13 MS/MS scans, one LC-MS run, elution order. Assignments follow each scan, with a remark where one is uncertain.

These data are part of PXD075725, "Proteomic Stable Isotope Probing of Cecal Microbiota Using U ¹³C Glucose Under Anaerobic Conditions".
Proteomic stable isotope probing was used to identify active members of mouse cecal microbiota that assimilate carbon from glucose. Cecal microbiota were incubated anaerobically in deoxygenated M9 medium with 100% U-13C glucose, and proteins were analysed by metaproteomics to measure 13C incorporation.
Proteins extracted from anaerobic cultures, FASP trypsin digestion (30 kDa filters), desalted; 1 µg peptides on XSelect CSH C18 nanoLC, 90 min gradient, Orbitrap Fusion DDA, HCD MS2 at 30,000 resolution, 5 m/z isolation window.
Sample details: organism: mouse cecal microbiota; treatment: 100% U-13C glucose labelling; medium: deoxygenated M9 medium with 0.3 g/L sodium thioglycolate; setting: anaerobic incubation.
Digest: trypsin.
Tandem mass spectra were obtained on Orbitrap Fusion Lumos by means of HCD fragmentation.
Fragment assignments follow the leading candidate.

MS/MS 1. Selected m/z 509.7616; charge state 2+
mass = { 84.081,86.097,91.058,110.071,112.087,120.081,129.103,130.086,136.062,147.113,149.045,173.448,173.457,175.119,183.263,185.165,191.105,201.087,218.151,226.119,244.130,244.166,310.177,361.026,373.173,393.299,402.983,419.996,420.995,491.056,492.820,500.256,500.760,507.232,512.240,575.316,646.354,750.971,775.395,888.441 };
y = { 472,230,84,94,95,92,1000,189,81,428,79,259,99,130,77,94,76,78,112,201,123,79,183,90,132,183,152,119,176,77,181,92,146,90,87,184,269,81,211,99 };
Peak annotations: 147.113 y_1, 218.151 y_2, 575.316 y_6, 646.354 y_7, 775.395 y_8, 244.130 b_2, 373.173 b_3, 129.103 y_1-18, 130.086 y_1-17, 226.119 b_2-18, 500.760 p-18(2+), 84.081 imm K-17
Interpretation: DKEASAAQAK, 0.90
Intensity explained: 52% | Residues whose order the peaks leave open: D1-K2, S5-Q8

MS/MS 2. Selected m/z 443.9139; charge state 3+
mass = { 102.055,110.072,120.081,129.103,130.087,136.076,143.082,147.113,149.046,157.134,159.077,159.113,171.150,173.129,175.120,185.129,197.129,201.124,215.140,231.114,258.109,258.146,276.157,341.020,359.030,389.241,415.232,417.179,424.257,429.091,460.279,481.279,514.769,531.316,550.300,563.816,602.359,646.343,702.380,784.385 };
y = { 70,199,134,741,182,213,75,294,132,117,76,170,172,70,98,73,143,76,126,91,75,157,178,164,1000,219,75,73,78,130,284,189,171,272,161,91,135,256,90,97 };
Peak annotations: none
Interpretation: not identified

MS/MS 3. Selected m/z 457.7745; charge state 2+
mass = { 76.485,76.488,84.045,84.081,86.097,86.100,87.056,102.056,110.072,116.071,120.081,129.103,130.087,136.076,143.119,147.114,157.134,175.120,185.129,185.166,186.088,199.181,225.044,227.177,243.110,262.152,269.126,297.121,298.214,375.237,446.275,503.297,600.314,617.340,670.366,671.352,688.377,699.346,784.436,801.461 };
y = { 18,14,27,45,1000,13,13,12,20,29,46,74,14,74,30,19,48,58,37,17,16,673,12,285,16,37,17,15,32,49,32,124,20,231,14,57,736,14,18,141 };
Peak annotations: 175.120 y_1, 262.152 y_2, 375.237 y_3, 446.275 y_4, 503.297 y_5, 617.340 y_6, 688.377 y_7, 801.461 y_8, 227.177 b_2, 298.214 b_3, 600.314 y_6-17, 670.366 y_7-18, 671.352 y_7-17, 784.436 y_8-17, 199.181 a_2, 157.134 int. LA-28, 185.129 int. LA, 186.088 int. AN, 243.110 int. ANG, 86.097 imm L/I, 87.056 imm N
Interpretation: ILANGAISR, 0.99
Intensity explained: 88% | Residues whose order the peaks leave open: none

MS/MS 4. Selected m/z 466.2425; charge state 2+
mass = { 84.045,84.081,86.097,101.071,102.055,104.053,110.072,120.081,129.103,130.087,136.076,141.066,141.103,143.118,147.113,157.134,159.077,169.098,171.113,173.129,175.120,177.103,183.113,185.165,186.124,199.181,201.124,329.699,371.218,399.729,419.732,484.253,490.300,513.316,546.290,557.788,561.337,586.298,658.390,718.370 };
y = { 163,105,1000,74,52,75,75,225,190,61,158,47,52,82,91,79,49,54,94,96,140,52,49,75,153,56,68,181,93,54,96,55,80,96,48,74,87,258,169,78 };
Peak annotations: none
Interpretation: unassigned

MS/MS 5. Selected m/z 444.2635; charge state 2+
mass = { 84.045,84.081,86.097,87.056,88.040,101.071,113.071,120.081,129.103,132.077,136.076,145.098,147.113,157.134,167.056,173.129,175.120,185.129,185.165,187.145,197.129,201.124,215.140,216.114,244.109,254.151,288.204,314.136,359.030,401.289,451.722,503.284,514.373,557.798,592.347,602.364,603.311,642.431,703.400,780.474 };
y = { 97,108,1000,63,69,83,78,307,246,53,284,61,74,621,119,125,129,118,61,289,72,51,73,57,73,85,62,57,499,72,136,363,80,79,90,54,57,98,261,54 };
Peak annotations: none
Interpretation: not identified

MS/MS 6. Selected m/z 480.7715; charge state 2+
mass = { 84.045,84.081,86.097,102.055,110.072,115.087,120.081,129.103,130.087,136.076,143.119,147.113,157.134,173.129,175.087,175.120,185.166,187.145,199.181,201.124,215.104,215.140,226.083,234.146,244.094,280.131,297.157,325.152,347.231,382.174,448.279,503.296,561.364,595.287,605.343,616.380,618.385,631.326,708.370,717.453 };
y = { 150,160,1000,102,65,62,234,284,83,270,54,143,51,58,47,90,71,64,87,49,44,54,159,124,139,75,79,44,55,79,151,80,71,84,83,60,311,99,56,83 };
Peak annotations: 147.113 y_1, 234.146 y_2, 347.231 y_3, 448.279 y_4, 561.364 y_5, 618.385 y_6, 717.453 y_7, 244.094 b_2, 129.103 y_1-18, 130.087 y_1-17, 226.083 b_2-18, 325.152 b_3-18, 382.174 b_4-18, 102.055 a_1, 173.129 int. LS-28, 187.145 int. LT-28, 201.124 int. LS, 215.140 int. LT, 84.045 imm E-18, 84.081 imm K-17, 86.097 imm L/I
Interpretation: ENVGLTLSK, 0.99
Intensity explained: 67% | Residues whose order the peaks leave open: E1-N2

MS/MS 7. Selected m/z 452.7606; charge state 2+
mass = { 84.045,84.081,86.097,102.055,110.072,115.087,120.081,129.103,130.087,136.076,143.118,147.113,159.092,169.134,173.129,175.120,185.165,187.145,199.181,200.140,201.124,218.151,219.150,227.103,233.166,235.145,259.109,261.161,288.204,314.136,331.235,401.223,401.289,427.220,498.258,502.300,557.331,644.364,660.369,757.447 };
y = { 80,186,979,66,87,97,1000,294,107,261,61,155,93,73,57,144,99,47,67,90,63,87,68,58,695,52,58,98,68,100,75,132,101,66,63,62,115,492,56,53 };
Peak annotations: 147.113 y_1, 218.151 y_2, 331.235 y_3, 557.331 y_5, 644.364 y_6, 757.447 y_7, 261.161 b_2, 129.103 y_1-18, 130.087 y_1-17, 200.140 y_2-18, 201.124 y_2-17, 233.166 a_2, 227.103 int. PE, 314.136 int. SPE, 427.220 int. ISPE, 84.045 imm E-18, 84.081 imm K-17, 86.097 imm L/I, 102.055 imm E, 120.081 imm F
Interpretation: FISPELAK, 0.90
Intensity explained: 74% | Residues whose order the peaks leave open: P4-E5

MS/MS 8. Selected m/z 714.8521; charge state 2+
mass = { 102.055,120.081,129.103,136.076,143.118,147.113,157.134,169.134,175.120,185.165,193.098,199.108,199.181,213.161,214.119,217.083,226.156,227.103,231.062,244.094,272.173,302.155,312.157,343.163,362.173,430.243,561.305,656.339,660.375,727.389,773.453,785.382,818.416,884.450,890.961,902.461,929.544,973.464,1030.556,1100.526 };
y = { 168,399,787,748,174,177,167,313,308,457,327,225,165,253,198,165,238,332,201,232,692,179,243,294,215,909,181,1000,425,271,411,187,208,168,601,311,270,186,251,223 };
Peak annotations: 175.120 y_1, 272.173 y_2, 973.464 y_9, 214.119 b_2, 343.163 b_3, 102.055 imm E
Interpretation: VNEISVDVDADPR, 0.60

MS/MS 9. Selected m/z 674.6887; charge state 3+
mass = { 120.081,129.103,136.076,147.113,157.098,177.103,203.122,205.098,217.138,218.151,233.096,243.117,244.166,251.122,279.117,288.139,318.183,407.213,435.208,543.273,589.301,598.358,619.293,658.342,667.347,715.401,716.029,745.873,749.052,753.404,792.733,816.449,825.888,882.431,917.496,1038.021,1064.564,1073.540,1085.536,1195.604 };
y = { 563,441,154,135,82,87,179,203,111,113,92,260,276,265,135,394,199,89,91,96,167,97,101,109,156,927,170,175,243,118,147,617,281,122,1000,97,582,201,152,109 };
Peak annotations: 1085.536 y_10, 543.273 y_10(2+), 753.404 b_7, 120.081 imm F
Interpretation: AHFIAVNIAPSQADINQGR, 0.25

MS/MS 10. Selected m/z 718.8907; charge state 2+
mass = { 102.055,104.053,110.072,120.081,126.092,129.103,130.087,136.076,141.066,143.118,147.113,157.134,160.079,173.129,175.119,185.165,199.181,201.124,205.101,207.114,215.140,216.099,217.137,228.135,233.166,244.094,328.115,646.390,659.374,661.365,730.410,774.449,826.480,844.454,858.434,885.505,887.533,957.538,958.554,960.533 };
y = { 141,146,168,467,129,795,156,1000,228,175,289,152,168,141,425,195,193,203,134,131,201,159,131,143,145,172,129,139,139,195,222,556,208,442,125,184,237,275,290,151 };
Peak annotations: none
Interpretation: no confident match

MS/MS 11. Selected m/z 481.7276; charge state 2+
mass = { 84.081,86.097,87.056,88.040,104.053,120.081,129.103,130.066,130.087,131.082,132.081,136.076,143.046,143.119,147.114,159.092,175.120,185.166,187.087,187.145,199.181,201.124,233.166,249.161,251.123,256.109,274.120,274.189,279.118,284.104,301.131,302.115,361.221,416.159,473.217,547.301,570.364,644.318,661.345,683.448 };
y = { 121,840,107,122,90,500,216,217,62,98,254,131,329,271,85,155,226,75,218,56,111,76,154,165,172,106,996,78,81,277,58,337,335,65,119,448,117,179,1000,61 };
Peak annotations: 175.120 y_1, 274.189 y_2, 361.221 y_3, 547.301 y_4, 661.345 y_5, 302.115 b_2, 416.159 b_3, 644.318 y_5-17, 284.104 b_2-18, 88.040 a_1, 274.120 a_2, 473.217 p-17(2+), 301.131 int. WN, 87.056 imm N, 159.092 imm W
Interpretation: DWNWSVR, 0.85
Intensity explained: 49% | Residues whose order the peaks leave open: D1-W2

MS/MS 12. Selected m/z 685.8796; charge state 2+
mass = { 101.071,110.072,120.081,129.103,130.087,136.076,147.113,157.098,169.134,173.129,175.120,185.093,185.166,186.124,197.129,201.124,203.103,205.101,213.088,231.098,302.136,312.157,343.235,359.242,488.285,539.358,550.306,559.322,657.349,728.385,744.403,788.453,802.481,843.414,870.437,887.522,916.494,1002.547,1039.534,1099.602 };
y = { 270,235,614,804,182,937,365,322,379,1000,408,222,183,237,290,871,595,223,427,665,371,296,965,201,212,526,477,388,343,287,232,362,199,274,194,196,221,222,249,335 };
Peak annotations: 147.113 y_1, 887.522 y_8, 1002.547 y_9, 1099.602 y_10, 550.306 y_10(2+), 201.124 b_2, 129.103 y_1-18, 130.087 y_1-17, 173.129 a_2, 101.071 imm Q
Interpretation: LSAPDTLTQISPK, 0.90
Intensity explained: 30% | Residues whose order the peaks leave open: L1-S2, T6-P12

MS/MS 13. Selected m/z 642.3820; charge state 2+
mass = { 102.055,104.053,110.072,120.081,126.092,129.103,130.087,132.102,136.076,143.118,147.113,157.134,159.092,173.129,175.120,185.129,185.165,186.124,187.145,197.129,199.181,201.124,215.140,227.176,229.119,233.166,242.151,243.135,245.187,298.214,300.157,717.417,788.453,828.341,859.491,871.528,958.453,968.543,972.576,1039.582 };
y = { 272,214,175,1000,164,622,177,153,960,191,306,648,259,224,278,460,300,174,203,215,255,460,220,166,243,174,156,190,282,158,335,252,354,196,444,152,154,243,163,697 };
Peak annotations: 132.102 y_1, 245.187 y_2, 871.528 y_8, 185.129 b_2, 300.157 b_3, 968.543 b_9, 1039.582 b_10, 227.176 y_2-18, 298.214 y_3-18, 157.134 a_2, 102.055 imm E
Interpretation: LADLENKIAAIL, 0.90
Intensity explained: 29% | Residues whose order the peaks leave open: L1-A2, E5-A9